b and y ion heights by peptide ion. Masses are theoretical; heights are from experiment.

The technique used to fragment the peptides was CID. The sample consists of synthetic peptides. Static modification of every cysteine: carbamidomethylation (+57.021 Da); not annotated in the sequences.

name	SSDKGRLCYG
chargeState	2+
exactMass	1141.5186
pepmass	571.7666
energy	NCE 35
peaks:
m=175.071 h=4.6 b2; m=239.103 h=14.5 y2; m=290.098 h=3.4 b3; m=316.162 h=1.5 b6 2+; m=363.174 h=3.7 y6 2+; m=399.133 h=14.5 y3; m=427.221 h=89.1 y7 2+; m=452.719 h=28.5 b8 2+; m=484.735 h=67.8 y8 2+; m=512.217 h=8.5 y4;
m=528.251 h=38.6 y9 2+; m=534.251 h=90.9 b9 2+; m=631.316 h=12.1 b6; m=668.318 h=12.3 y5; m=725.340 h=100.0 y6; m=744.400 h=17.1 b7; m=853.435 h=16.6 y7; m=904.431 h=8.3 b8; m=968.462 h=10.7 y8

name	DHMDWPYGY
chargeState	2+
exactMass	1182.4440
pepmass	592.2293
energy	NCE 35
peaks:
m=182.081 h=10.3 y1; m=239.103 h=30.8 y2; m=250.084 h=0.1 b4 2+; m=253.093 h=1.2 b2; m=343.124 h=0.1 b5 2+; m=384.134 h=1.2 b3; m=391.650 h=3.4 b6 2+; m=402.166 h=7.2 y3; m=473.182 h=2.7 b7 2+; m=499.161 h=100.0 b4;
m=499.219 h=100.0 y4; m=501.692 h=28.8 b8 2+; m=685.240 h=97.5 b5; m=685.298 h=97.5 y5; m=782.293 h=10.2 b6; m=800.325 h=0.6 y6; m=931.365 h=0.5 y7; m=945.356 h=62.7 b7; m=1002.377 h=28.4 b8; m=1068.424 h=0.1 y8

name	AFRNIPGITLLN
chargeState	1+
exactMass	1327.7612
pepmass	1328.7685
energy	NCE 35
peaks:
m=375.214 h=0.8 b3; m=489.257 h=8.1 b4; m=602.341 h=11.7 b5; m=699.394 h=0.7 b6; m=727.435 h=22.7 y7; m=756.415 h=2.2 b7; m=840.519 h=2.0 y8; m=869.499 h=6.7 b8; m=954.562 h=1.3 y9; m=970.547 h=5.9 b9;
m=1083.631 h=14.6 b10; m=1110.663 h=11.1 y10; m=1196.715 h=100.0 b11; m=1257.731 h=4.3 y11

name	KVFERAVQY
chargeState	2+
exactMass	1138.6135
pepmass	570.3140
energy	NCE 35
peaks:
m=182.081 h=2.6 y1; m=228.171 h=8.1 b2; m=310.140 h=11.5 y2; m=366.214 h=3.8 b6 2+; m=375.239 h=1.9 b3; m=383.198 h=0.3 y6 2+; m=409.208 h=1.7 y3; m=415.748 h=5.6 b7 2+; m=479.777 h=100.0 b8 2+; m=480.245 h=100.0 y4;
m=504.282 h=3.7 b4; m=506.267 h=0.7 y8 2+; m=636.346 h=12.8 y5; m=660.383 h=5.2 b5; m=731.420 h=21.5 b6; m=765.389 h=12.0 y6; m=830.488 h=56.1 b7; m=912.457 h=99.2 y7; m=958.547 h=5.3 b8; m=1011.526 h=61.1 y8

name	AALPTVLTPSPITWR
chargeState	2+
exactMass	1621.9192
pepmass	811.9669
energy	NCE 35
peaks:
m=256.166 h=0.3 b3; m=353.218 h=0.1 b4; m=361.198 h=1.1 y2; m=454.266 h=1.2 b5; m=462.246 h=3.8 y3; m=553.334 h=19.3 b6; m=585.338 h=0.2 y10 2+; m=666.419 h=22.8 b7; m=672.383 h=2.9 y5; m=684.388 h=100.0 y12 2+;
m=740.930 h=12.6 y13 2+; m=759.415 h=1.2 y6; m=767.466 h=30.4 b8; m=776.448 h=0.3 y14 2+; m=856.468 h=77.3 y7; m=864.519 h=0.8 b9; m=951.551 h=2.4 b10; m=957.515 h=49.3 y8; m=1070.599 h=51.0 y9; m=1161.688 h=3.3 b12;
m=1169.668 h=3.9 y10; m=1262.735 h=1.5 b13; m=1270.715 h=1.7 y11; m=1367.768 h=4.8 y12; m=1448.815 h=1.9 b14

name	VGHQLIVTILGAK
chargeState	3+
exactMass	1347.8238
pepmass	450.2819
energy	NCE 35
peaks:
m=138.089 h=0.1 y3 2+; m=147.113 h=1.6 y1; m=157.097 h=0.2 b2; m=218.150 h=0.8 y2; m=251.173 h=2.0 y5 2+; m=268.153 h=2.8 b5 2+; m=275.171 h=27.3 y3; m=294.156 h=2.3 b3; m=324.695 h=54.4 b6 2+; m=351.231 h=39.5 y7 2+;
m=374.229 h=34.7 b7 2+; m=388.255 h=37.3 y4; m=407.773 h=4.7 y8 2+; m=422.215 h=4.6 b4; m=424.753 h=18.5 b8 2+; m=464.315 h=0.7 y9 2+; m=481.295 h=21.1 b9 2+; m=501.340 h=29.4 y5; m=528.345 h=0.3 y10 2+; m=535.299 h=16.1 b5;
m=537.837 h=22.0 b10 2+; m=566.348 h=2.3 b11 2+; m=596.874 h=0.5 y11 2+; m=601.866 h=1.1 b12 2+; m=602.387 h=100.0 y6; m=625.385 h=5.6 y12 2+; m=648.383 h=55.0 b6; m=701.456 h=83.7 y7; m=747.451 h=13.7 b7; m=814.540 h=2.0 y8;
m=848.499 h=4.4 b8; m=961.583 h=2.2 b9; m=1055.682 h=0.1 y10

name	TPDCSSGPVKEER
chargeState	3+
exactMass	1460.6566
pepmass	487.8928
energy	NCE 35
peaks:
m=152.584 h=0.1 y2 2+; m=175.119 h=6.1 y1; m=199.108 h=9.5 b2; m=217.106 h=0.3 y3 2+; m=281.153 h=4.2 y4 2+; m=304.162 h=28.4 y2; m=314.135 h=5.0 b3; m=330.687 h=0.5 y5 2+; m=379.214 h=8.3 y6 2+; m=407.725 h=6.3 y7 2+;
m=433.204 h=12.7 y3; m=451.241 h=14.1 y8 2+; m=494.757 h=9.2 y9 2+; m=561.197 h=13.3 b5; m=561.299 h=13.3 y4; m=574.772 h=55.7 y10 2+; m=579.758 h=18.6 b11 2+; m=632.285 h=100.0 y11 2+; m=644.280 h=4.7 b12 2+; m=648.229 h=0.7 b6;
m=660.367 h=3.7 y5; m=680.812 h=71.7 y12 2+; m=705.251 h=5.0 b7; m=757.420 h=2.5 y6; m=802.304 h=0.4 b8; m=814.442 h=2.0 y7; m=901.372 h=5.6 b9; m=901.474 h=5.6 y8; m=988.506 h=1.1 y9; m=1029.467 h=0.4 b10;
m=1148.536 h=0.3 y10; m=1158.510 h=0.1 b11

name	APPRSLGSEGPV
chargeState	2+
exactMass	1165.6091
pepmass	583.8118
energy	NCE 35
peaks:
m=169.097 h=4.6 b2; m=215.139 h=40.6 y2; m=266.150 h=3.3 b3; m=272.160 h=38.2 y3; m=340.198 h=1.7 b7 2+; m=401.203 h=11.9 y4; m=422.251 h=15.2 b4; m=448.235 h=3.7 b9 2+; m=451.241 h=3.2 y9 2+; m=476.746 h=10.2 b10 2+;
m=488.235 h=14.9 y5; m=499.767 h=19.7 y10 2+; m=509.283 h=21.7 b5; m=525.272 h=38.4 b11 2+; m=545.257 h=29.8 y6; m=548.293 h=100.0 y11 2+; m=622.367 h=44.5 b6; m=658.341 h=8.5 y7; m=679.389 h=26.0 b7; m=745.373 h=10.0 y8;
m=766.421 h=24.4 b8; m=895.463 h=79.4 b9; m=901.474 h=3.8 y9; m=952.485 h=82.7 b10; m=998.527 h=97.3 y10; m=1049.537 h=0.5 b11; m=1095.579 h=1.2 y11

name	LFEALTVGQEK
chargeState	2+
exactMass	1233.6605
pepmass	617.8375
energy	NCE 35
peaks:
m=261.160 h=27.6 b2; m=276.155 h=5.6 y2; m=331.179 h=0.2 y6 2+; m=390.202 h=13.0 b3; m=404.214 h=17.9 y3; m=423.240 h=0.1 y8 2+; m=461.235 h=100.0 y4; m=461.239 h=100.0 b4; m=487.761 h=4.9 y9 2+; m=560.304 h=35.7 y5;
m=561.295 h=15.7 y10 2+; m=574.324 h=35.8 b5; m=661.352 h=82.7 y6; m=675.371 h=14.7 b6; m=774.436 h=54.0 y7; m=774.440 h=54.0 b7; m=831.461 h=9.8 b8; m=845.473 h=40.6 y8; m=959.520 h=6.5 b9; m=974.515 h=67.9 y9;
m=1088.562 h=4.5 b10; m=1121.584 h=2.4 y10

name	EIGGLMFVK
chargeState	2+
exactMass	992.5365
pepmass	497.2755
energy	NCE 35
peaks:
m=147.113 h=13.7 y1; m=243.134 h=8.7 b2; m=246.181 h=13.9 y2; m=300.155 h=1.0 b3; m=319.191 h=1.7 y5 2+; m=347.701 h=0.5 y6 2+; m=357.177 h=0.6 b4; m=376.212 h=25.0 y7 2+; m=393.250 h=56.0 y3; m=432.754 h=2.2 y8 2+;
m=470.261 h=2.4 b5; m=524.290 h=100.0 y4; m=601.301 h=1.6 b6; m=637.374 h=24.1 y5; m=694.396 h=8.8 y6; m=748.370 h=2.6 b7; m=751.417 h=58.7 y7; m=847.438 h=5.5 b8; m=864.501 h=0.6 y8

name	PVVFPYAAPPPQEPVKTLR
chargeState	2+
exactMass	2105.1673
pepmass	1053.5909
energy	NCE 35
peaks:
m=296.197 h=0.3 b3; m=389.251 h=0.5 y3; m=443.265 h=3.4 b4; m=517.346 h=0.4 y4; m=534.314 h=0.8 y9 2+; m=540.318 h=1.3 b5; m=582.840 h=1.4 y10 2+; m=616.414 h=0.1 y5; m=631.367 h=8.4 y11 2+; m=666.885 h=0.8 y12 2+;
m=702.404 h=0.8 y13 2+; m=703.381 h=2.7 b6; m=713.467 h=4.9 y6; m=774.419 h=7.0 b7; m=783.936 h=0.1 y14 2+; m=832.462 h=17.5 y15 2+; m=842.509 h=1.1 y7; m=845.456 h=25.7 b8; m=859.469 h=0.2 b16 2+; m=905.996 h=13.5 y16 2+;
m=909.993 h=0.1 b17 2+; m=942.508 h=2.4 b9; m=955.530 h=5.8 y17 2+; m=966.535 h=0.2 b18 2+; m=970.568 h=0.6 y8; m=1005.065 h=0.6 y18 2+; m=1039.561 h=0.7 b10; m=1067.621 h=2.9 y9; m=1136.614 h=0.1 b11; m=1164.674 h=7.5 y10;
m=1261.726 h=100.0 y11; m=1264.672 h=1.2 b12; m=1332.763 h=15.7 y12; m=1393.715 h=1.6 b13; m=1403.801 h=4.2 y13; m=1566.864 h=1.4 y14; m=1589.836 h=0.2 b15; m=1663.917 h=13.1 y15; m=1717.931 h=0.4 b16; m=1810.985 h=0.6 y16;
m=1818.979 h=0.2 b17; m=1910.053 h=0.2 y17; m=1932.063 h=0.7 b18

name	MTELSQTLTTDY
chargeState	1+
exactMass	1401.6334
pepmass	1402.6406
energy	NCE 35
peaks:
m=398.156 h=0.1 y3; m=475.222 h=3.7 b4; m=499.203 h=1.8 y4; m=562.254 h=3.0 b5; m=612.288 h=2.4 y5; m=690.313 h=12.9 b6; m=713.335 h=8.3 y6; m=791.360 h=29.9 b7; m=841.394 h=14.3 y7; m=904.444 h=64.7 b8;
m=928.426 h=11.6 y8; m=1005.492 h=38.5 b9; m=1041.510 h=6.6 y9; m=1106.540 h=30.1 b10; m=1170.552 h=6.0 y10; m=1221.567 h=100.0 b11; m=1271.600 h=1.2 y11

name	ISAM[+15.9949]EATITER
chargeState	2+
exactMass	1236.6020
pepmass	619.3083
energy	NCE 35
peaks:
m=175.119 h=1.8 y1; m=201.123 h=5.3 b2; m=272.160 h=4.2 b3; m=304.162 h=14.6 y2; m=310.174 h=0.6 y5 2+; m=405.209 h=93.2 y3; m=410.214 h=0.3 y7 2+; m=419.196 h=21.0 b4; m=483.732 h=31.4 y8 2+; m=518.293 h=42.0 y4;
m=519.250 h=100.0 y9 2+; m=548.238 h=16.1 b5; m=562.766 h=28.5 y10 2+; m=619.276 h=0.3 b6; m=690.378 h=65.9 y6; m=720.323 h=10.1 b7; m=819.421 h=68.9 y7; m=833.407 h=19.1 b8; m=934.455 h=1.7 b9; m=966.456 h=33.2 y8;
m=1037.493 h=26.8 y9; m=1063.498 h=2.8 b10; m=1124.525 h=15.6 y10